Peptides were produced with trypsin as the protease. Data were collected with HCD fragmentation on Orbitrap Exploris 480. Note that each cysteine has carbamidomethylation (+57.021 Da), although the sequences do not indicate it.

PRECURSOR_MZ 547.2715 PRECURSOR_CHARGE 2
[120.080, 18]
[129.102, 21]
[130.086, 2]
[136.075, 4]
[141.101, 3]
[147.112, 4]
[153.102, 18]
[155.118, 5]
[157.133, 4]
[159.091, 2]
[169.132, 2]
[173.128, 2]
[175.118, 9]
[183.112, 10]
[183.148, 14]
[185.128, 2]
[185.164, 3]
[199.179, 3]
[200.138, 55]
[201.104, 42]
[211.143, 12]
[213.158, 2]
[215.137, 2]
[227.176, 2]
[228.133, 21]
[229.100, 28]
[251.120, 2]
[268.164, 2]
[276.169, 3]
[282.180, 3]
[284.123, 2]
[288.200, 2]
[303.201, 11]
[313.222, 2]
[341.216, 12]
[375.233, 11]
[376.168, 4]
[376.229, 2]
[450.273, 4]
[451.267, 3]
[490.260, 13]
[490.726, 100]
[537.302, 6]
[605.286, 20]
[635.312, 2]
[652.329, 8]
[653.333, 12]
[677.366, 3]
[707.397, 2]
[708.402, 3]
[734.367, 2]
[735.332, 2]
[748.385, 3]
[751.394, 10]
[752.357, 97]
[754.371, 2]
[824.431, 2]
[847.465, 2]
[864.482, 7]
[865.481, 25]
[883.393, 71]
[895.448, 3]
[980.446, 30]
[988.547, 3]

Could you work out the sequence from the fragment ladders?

Precursor m/z 547.2715 at 2+ works out to 1092.528 Da neutral mass.

y ladder, starting at 19.018 for water plus a proton, read from the C-terminus:
y1 175.118: +156.100 = R
y2 288.200: +113.082 = L/I
y3 375.233: +87.033 = S
y4 490.260: +115.027 = D
y5 605.286: +115.026 = D
y6 752.357: +147.071 = F
y7 883.393: +131.036 = M
y8 980.446: +97.053 = P
From the final y ion to the full peptide (MH+): 113.09 = L/I

Answer: the peptide is IPMFDDSLR, with calculated mass 1092.527 Da. The steps do not tell L from I, so the letters chosen there are not shown by the ladders.

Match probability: 99%
Ion assignments:
y1 175.12
y2 288.20
y3 375.23
y4 490.26
y5 605.29
y6 752.36
y7 883.39
y8 980.45
y8++ 490.73
b2 211.14
y6-NH3 735.33
a2 183.15
internal-PM-CO 201.10
internal-PM 229.10
internal-PMF 376.17
immonium F 120.08